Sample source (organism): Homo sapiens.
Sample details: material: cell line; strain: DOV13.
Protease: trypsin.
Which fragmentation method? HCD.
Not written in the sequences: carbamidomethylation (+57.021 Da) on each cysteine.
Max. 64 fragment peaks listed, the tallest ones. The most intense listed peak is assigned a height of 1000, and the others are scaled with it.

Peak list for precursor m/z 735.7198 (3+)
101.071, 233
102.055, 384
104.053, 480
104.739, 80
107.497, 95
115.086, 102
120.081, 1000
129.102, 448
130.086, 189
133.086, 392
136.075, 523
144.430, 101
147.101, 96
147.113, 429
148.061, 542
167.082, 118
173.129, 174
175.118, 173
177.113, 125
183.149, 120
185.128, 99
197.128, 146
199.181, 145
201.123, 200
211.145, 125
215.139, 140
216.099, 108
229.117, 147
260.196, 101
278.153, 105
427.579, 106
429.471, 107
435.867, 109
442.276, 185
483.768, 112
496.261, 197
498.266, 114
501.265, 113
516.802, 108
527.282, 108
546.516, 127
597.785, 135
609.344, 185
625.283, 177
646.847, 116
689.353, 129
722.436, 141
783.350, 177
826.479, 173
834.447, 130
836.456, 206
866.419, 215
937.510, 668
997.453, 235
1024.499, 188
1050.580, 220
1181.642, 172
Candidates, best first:
* ASPPSVEDLQMLTNILFAMK (0.90)
Modifications: none | Formula: C98H161N23O30S2 | Matched intensity: 46% | Bonds covered: 8 of 19 | Protein's organism: Homo sapiens | Neutral mass: 2204.138 Da | Residues whose order the peaks leave open: A1-D8, L9-Q10, M11-L12, T13-N14, F17-A18
Annotated peaks: y1+ 147.113; y2+ 278.153; y4+ 496.261; y5+ 609.344; y6+ 722.436; y8+ 937.510; y10+ 1181.642; b8+ 783.350; b10+ 1024.499; y1-H2O+ 129.102; y1-NH3+ 130.086; y9-H2O++ 516.802; y11-NH3++ 646.847; int. PPSVED 625.283; imm. Q 101.071; imm. E 102.055; imm. M 104.053; imm. F 120.081